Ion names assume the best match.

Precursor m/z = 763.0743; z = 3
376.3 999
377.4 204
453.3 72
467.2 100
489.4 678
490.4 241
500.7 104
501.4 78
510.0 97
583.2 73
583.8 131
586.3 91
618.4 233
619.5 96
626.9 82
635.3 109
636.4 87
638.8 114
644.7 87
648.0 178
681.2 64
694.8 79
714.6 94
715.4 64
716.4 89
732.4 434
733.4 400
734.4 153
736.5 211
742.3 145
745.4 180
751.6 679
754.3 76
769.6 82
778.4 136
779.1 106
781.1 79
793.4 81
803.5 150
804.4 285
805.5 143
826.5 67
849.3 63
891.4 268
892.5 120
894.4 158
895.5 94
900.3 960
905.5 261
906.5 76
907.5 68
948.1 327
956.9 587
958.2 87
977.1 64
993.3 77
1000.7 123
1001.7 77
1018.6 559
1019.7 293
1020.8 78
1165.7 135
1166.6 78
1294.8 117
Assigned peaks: [(376.3, "y1"), (377.4, "y1 iso1"), (453.3, "b7++"), (489.4, "y2"), (490.4, "y2 iso1"), (510.0, "b8++"), (583.2, "b9++"), (586.3, "b4"), (618.4, "y3"), (619.5, "y3 iso1"), (635.3, "y8++"), (638.8, "b10-H2O++"), (648.0, "b10++"), (732.4, "y4"), (769.6, "b12-H2O++ or y11-NH3++"), (803.5, "y5"), (804.4, "b6"), (805.5, "b6 iso1"), (826.5, "b13-H2O++"), (900.3, "b14++"), (905.5, "b7"), (956.9, "b15++"), (1018.6, "b8"), (1019.7, "b8 iso1"), (1165.7, "b9"), (1166.6, "b9 iso1")]
Rank 1: (tmt)-VEGAFATIM(ox)EW(kyn)ANEIK(tmt)
P(correct): 90%
Could also be: -
Formula: C97[13C]8H165N21[15N]2O31S | Monoisotopic mass: 2286.1972 Da | Share of listed intensity explained: 59% | Bonds covered: 11 of 15 | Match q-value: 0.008 | Protein's organism: Paratrimastix pyriformis | Order not shown by the fragments: V1-A4, F5-A6

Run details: In terms of species, the sample is from Paratrimastix pyriformis. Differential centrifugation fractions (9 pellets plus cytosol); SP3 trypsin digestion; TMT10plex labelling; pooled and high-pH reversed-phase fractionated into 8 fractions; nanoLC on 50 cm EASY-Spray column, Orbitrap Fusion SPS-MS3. Experimental condition: material: cells; tmt channels: differential centrifugation subcellular fractions (LOPIT). Digest: trypsin. Recorded with CID fragmentation (instrument: Orbitrap Fusion). Expect fragment mass errors of up to 0.5 m/z.